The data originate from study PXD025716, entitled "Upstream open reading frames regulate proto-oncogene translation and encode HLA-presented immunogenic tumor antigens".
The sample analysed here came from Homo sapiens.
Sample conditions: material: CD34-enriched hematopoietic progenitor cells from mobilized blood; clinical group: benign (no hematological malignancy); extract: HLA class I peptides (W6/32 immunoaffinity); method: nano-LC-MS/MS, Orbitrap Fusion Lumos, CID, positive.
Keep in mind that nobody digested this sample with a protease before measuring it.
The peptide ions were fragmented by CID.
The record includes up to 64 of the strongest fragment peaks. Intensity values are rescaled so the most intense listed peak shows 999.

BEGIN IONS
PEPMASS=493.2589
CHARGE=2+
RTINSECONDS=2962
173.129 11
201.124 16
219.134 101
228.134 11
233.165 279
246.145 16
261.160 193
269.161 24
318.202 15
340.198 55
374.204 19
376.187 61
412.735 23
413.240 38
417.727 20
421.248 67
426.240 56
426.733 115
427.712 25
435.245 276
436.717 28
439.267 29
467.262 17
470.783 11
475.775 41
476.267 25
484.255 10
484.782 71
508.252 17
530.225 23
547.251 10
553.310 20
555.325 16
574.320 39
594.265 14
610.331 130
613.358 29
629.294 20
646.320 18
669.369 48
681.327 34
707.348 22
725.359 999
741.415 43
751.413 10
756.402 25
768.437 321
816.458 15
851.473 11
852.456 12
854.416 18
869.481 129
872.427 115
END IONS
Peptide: IFDGNVAHI - secure
Modified residues: none
Elemental formula: C45H68N12O13
Theoretical neutral mass: 984.5029 Da
Precursor mass error: +0.4 ppm
Explained intensity: 55%
Bond coverage: 8 of 8
From protein: Utrophin (UTRN, P46939)
Location: 1656-1664
Organism: Homo sapiens
Precursor neutral mass: 984.503 Da
Interpreted peaks:
| m/z | ion |
|---|---|
| 269.161 | y2+ |
| 340.198 | y3+ |
| 439.267 | y4+ |
| 553.310 | y5+ |
| 610.331 | y6+ |
| 725.359 | y7+ |
| 872.427 | y8+ |
| 436.717 | y8++ |
| 261.160 | b2+ |
| 376.187 | b3+ |
| 547.251 | b5+ |
| 646.320 | b6+ |
| 854.416 | b8+ |
| 427.712 | b8++ |
| 707.348 | y7-H2O+ |
| 530.225 | b5-NH3+ |
| 629.294 | b6-NH3+ |
| 233.165 | a2+ |
| 484.255 | prec-H2O++ |